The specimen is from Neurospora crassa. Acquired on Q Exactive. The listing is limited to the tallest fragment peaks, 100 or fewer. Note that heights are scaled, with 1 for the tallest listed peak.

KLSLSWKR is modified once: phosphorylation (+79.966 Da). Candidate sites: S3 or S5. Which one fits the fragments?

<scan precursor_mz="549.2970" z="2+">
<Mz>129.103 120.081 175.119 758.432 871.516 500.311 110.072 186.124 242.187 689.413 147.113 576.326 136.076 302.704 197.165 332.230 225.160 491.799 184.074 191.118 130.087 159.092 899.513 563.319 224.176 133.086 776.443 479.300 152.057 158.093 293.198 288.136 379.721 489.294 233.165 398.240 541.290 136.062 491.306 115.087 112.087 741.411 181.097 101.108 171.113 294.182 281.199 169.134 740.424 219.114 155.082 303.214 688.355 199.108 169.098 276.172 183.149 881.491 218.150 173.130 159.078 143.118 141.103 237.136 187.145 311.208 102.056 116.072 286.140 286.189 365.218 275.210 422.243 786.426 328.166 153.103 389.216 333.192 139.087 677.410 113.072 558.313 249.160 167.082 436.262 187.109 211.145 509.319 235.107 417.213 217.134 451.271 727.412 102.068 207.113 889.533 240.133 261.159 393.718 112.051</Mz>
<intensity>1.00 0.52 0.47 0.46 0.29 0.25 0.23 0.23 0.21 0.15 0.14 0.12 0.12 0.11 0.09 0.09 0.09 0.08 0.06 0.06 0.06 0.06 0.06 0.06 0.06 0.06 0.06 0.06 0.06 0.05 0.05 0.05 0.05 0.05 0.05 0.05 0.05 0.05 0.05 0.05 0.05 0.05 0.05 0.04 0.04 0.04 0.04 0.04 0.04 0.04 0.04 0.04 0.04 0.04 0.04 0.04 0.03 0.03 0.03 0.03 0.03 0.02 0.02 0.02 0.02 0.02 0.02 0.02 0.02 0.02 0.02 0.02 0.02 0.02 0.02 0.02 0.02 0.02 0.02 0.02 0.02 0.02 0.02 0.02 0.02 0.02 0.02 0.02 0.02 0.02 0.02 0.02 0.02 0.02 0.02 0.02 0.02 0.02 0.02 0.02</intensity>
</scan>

S3 bears the modification, and the peptide is KLS(ph)LSWKR. The fragment evidence, y4+ at 576.326 and y5+ at 689.413, agrees with S3 but not with S5.

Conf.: 99%
Peak assignments: 175.119 [y1+]; 303.214 [y2+]; 489.294 [y3+]; 576.326 [y4+]; 689.413 [y5+]; 242.187 [b2+]; 158.093 [y1-NH3+]; 286.189 [y2-NH3+]; 558.313 [y4-H2O+]; 758.432 [y6-H3PO4+]; 379.721 [y6-H3PO4++]; 871.516 [y7-H3PO4+]; 436.262 [y7-H3PO4++]; 224.176 [b2-H2O+]; 225.160 [b2-NH3+]; 311.208 [b3-H3PO4+]; 101.108 [a1+]; 500.311 [parent-H3PO4++]; 112.087 [R-NH3 immonium]; 159.092 [W immonium]